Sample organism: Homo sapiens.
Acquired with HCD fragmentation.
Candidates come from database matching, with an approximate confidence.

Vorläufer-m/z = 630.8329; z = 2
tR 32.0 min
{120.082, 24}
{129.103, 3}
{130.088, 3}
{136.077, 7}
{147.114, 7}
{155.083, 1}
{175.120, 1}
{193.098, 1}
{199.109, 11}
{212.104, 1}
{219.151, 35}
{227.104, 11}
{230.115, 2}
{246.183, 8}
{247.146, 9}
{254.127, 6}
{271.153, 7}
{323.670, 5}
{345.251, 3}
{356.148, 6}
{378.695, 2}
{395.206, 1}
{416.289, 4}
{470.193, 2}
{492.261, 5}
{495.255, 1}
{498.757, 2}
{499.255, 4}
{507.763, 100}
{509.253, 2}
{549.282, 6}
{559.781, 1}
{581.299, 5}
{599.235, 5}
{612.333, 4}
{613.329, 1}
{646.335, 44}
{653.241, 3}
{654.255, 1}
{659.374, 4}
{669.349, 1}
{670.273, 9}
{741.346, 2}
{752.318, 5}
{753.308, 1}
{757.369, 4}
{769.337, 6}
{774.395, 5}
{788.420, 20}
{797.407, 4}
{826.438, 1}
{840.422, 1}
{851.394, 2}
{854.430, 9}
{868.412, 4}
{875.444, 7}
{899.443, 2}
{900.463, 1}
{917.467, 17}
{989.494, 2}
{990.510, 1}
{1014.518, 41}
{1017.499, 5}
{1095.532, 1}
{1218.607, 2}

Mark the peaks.
y1 +K at 147.11, y2 +V at 246.18, y3 +V at 345.25, y4 +A at 416.29, y6 +NE at 659.37, y7 +E at 788.42, y8 +E at 917.47, y9 +P at 1014.52, y9^2 at 507.76, y10^2 +F at 581.30, b2 +VF at 247.15, y1-H2O at 129.10, y1-NH3 at 130.09, y9-H2O^2 at 498.76, y9-NH3^2 at 499.26, a2 at 219.15, int PE-CO at 199.11, int PE at 227.10, int PEE at 356.15, int PEEN at 470.19, int PEENE at 599.24, int PEENEA at 670.27, imm. F at 120.08

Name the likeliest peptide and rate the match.
1. VFPEENEAVVK	confident

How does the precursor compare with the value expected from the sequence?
+9.1 ppm, based on a calculated m/z of 630.8272.

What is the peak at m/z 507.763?
m/z 507.763, ion y9^2, the last 9 residues (PEENEAVVK), charge 2+.